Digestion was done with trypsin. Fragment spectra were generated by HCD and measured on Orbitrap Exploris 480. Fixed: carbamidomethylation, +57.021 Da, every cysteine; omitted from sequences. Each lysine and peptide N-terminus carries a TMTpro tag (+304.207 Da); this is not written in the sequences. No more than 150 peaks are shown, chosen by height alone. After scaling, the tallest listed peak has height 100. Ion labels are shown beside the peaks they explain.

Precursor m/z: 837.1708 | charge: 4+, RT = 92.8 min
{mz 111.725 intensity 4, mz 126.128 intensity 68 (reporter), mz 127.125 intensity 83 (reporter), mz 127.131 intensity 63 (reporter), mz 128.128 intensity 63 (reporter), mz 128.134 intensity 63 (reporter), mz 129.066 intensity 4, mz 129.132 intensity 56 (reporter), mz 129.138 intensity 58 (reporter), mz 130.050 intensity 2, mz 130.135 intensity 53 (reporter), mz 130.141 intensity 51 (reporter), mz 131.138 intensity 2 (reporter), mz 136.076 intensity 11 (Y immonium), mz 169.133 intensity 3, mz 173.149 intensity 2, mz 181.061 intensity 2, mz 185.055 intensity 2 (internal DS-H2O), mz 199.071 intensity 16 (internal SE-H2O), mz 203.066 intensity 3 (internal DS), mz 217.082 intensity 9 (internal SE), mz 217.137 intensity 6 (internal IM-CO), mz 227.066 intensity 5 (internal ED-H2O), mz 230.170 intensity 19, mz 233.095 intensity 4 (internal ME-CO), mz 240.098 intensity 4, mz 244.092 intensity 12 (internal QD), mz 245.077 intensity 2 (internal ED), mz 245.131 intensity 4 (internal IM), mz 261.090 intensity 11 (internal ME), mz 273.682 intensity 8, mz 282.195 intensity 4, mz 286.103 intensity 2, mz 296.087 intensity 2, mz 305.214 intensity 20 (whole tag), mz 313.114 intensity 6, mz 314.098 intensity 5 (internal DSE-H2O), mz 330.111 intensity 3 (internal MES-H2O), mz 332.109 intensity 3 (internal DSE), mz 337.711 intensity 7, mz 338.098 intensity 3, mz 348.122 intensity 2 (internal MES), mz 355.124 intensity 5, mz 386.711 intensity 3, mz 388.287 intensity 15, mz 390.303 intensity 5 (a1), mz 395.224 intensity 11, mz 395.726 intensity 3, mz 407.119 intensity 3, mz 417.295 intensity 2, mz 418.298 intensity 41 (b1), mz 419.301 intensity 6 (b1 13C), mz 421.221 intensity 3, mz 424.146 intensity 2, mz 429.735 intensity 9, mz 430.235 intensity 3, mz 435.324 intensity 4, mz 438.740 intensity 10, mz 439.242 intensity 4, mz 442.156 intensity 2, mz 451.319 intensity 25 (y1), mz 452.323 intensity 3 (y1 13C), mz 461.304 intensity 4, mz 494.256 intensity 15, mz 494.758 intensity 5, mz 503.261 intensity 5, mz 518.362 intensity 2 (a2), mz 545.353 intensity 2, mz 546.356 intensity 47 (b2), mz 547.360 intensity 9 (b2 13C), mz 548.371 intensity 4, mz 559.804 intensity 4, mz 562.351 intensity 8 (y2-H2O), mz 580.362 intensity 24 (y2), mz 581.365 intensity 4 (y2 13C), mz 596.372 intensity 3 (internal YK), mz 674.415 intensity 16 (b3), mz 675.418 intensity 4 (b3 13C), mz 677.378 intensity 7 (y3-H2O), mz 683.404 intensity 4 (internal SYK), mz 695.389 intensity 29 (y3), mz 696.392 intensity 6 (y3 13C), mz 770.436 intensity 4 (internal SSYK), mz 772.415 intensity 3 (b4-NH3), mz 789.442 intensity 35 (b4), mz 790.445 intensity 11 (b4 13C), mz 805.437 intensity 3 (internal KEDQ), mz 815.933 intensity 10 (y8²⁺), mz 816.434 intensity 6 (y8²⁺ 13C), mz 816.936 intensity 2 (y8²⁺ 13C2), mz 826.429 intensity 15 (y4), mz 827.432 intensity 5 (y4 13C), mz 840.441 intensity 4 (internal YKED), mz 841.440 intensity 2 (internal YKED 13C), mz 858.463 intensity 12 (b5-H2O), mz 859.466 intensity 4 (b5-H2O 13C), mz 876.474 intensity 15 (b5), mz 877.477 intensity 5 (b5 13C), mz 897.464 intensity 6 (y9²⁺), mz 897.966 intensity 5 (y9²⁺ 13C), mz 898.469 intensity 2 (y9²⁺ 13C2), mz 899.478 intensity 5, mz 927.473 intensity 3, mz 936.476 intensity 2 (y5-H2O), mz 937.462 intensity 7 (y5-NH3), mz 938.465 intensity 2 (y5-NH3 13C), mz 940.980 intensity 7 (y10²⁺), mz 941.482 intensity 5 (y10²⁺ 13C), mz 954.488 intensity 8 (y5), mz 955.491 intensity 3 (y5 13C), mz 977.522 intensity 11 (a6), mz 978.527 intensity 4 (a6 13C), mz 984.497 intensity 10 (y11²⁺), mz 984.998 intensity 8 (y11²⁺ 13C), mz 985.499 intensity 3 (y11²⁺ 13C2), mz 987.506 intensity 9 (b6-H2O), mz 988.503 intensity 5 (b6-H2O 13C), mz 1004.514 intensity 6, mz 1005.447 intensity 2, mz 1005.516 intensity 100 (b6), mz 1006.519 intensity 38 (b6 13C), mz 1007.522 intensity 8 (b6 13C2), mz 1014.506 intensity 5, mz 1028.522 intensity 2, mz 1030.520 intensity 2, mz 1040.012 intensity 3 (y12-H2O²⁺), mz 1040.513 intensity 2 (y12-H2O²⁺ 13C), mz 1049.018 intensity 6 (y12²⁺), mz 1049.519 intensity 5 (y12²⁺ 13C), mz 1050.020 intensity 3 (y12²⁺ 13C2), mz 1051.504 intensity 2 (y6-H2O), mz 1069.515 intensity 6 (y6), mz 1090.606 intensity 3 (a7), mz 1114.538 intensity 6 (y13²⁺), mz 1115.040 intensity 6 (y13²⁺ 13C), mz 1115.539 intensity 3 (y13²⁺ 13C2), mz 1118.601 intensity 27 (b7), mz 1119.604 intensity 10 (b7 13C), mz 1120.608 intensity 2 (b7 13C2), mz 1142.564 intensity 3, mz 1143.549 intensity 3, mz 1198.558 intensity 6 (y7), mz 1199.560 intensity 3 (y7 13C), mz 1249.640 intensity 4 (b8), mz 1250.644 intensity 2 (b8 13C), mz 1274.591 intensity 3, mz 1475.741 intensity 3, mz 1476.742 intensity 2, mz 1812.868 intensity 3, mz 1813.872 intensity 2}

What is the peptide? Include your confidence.
LQQDSEIMESSYKEDQMDEK
Chance of being right: 99%

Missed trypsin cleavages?
Count: 1. Location: after K13.